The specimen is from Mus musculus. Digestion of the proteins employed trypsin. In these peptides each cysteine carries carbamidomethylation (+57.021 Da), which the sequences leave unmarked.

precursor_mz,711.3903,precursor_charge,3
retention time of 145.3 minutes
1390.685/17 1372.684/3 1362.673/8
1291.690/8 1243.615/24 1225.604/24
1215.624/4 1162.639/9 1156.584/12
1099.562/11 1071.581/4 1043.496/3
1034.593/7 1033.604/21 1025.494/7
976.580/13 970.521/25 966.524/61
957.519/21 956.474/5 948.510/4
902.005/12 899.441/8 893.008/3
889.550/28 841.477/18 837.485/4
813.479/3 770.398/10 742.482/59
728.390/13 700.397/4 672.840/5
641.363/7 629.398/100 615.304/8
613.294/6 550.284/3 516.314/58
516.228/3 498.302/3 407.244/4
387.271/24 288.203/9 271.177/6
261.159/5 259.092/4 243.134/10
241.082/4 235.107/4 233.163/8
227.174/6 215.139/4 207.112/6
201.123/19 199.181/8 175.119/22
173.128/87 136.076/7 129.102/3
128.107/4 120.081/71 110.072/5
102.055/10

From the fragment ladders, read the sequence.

The uncharged mass of the precursor at m/z 711.3903 (3+) is 2131.149 Da.

From the C-terminus, the y series, with water plus one proton (19.018) as its origin:
y1 175.119: +156.101 = R
y2 288.203: +113.084 = L/I
y3 387.271: +99.068 = V
y4 516.314: +129.043 = E
y5 629.398: +113.084 = L/I
y6 742.482: +113.084 = L/I
y7 889.550: +147.068 = F
y8 976.580: +87.030 = S
y9 1033.604: +57.024 = G
y10 1162.639: +129.035 = E
y11 1291.690: +129.051 = E
How far from the last y ion to MH+? 840.47 = a gap, left open

Beginning at a proton (1.007), read the b ions from the N-terminus:
b2 201.123: +200.116 = a gap consistent with L/I + S, or T + V
b? 615.304: +414.181 = a gap, left open
b? 728.390: +113.086 = L/I
b? 841.477: +113.087 = L/I
b? 970.521: +129.044 = E
b? 1099.562: +129.041 = E
b? 1156.584: +57.022 = G
b? 1243.615: +87.031 = S
b? 1390.685: +147.070 = F

These singly charged ions give only part of the sequence: [200.116 Da][414.181 Da]LLEEGSFLLEVLR. Read L as L or I.

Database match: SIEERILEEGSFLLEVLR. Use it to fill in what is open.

Gap 200.116 -> SI (200.116)
Gap 414.181 -> EER (414.186)
Calculated mass 2131.152 Da; observed 2131.149 Da.

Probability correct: 99%
Matched peaks:
- 102.055: imm E
- 120.081: imm F
- 173.128: a2
- 175.119: y1
- 199.181: int IL-CO
- 201.123: b2
- 207.112: int SF-CO
- 215.139: int IE-CO
- 227.174: int IL
- 233.163: int FL-CO
- 235.107: int SF
- 241.082: int EE-H2O
- 243.134: int IE
- 259.092: int EE
- 261.159: int FL
- 271.177: y2-NH3
- 288.203: y2
- 387.271: y3
- 498.302: y4-H2O
- 516.314: y4
- 550.284: b9++
- 615.304: b5
- 629.398: y5
- 700.397: a6
- 728.390: b6
- 742.482: y6
- 813.479: a7
- 837.485: y14++
- 841.477: b7
- 889.550: y7
- 902.005: y15++
- 957.519: y16-H2O++
- 966.524: y16++
- 970.521: b8
- 976.580: y8
- 1033.604: y9
- 1099.562: b9
- 1156.584: b10
- 1162.639: y10
- 1215.624: a11
- 1225.604: b11-H2O
- 1243.615: b11
- 1291.690: y11
- 1372.684: b12-H2O
- 1390.685: b12